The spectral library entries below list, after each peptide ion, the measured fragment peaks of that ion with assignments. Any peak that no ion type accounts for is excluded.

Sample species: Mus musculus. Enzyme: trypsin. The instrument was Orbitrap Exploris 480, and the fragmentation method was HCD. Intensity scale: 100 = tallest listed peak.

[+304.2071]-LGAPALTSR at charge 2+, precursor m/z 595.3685
112.09 [10] = imm R-NH3
158.09 [23] = y1-NH3
175.12 [74] = y1
245.13 [8] = y2-NH3
262.15 [10] = y2
282.18 [25] = PAL internal
297.16 [8] = GAPA internal
305.22 [21] = intact tag
346.17 [19] = y3-NH3
363.20 [7] = y3
383.23 [10] = PALT internal
390.31 [27] = a1
418.30 [31] = b1
459.26 [8] = y4-NH3
470.26 [6] = PALTS internal
475.32 [25] = b2
476.28 [16] = y4
518.36 [8] = a3
546.36 [100] = b3
627.35 [27] = y6-NH3
644.38 [45] = y6
686.46 [8] = a5
714.45 [68] = b5
715.41 [18] = y7
755.41 [9] = y8-NH3
772.43 [57] = y8
827.54 [7] = b6
Certainty: 99%